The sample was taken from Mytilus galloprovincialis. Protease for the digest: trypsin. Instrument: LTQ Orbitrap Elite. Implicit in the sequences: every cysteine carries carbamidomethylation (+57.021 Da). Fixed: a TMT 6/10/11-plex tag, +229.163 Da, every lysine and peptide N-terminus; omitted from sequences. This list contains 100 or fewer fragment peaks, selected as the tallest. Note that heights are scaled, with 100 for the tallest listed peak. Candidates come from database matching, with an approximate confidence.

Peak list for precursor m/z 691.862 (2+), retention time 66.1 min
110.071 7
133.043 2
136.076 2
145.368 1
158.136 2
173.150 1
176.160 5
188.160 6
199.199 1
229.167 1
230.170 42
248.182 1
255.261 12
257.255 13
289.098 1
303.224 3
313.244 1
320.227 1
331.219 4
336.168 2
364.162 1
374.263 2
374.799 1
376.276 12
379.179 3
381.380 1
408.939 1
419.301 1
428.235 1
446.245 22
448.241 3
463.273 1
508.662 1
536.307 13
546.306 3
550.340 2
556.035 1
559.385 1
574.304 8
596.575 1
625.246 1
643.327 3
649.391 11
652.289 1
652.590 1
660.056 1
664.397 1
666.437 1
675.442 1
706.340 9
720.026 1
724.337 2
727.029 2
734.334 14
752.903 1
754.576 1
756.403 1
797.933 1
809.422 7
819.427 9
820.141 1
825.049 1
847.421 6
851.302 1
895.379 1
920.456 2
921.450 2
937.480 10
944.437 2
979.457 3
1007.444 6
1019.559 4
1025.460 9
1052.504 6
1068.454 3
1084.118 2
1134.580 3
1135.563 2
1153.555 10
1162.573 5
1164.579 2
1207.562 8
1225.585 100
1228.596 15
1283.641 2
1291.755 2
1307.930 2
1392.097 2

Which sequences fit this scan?
TDQCLCK 99%

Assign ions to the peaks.
133.043  Imm-C(cam)
230.170  tag ion
303.224  a1
331.219  b1
376.276  y1
428.235  b2-H2O
446.245  b2
536.307  y2
546.306  a3
574.304  b3
649.391  y3
706.340  a4
734.334  b4
809.422  y4
819.427  a5
847.421  b5
920.456  y5-NH3
937.480  y5
979.457  a6
1007.444  b6
1052.504  y6

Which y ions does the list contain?
y1, y2, y3, y4, y5 and y6.

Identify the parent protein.
EGF-like domain-containing protein (MGAL_10B068111, A0A8B6EBH5), residues 136 to 142.

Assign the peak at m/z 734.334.
At m/z 734.334: b4, corresponding to the first 4 residues (TDQC), charge 1+.

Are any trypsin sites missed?
No missed cleavages.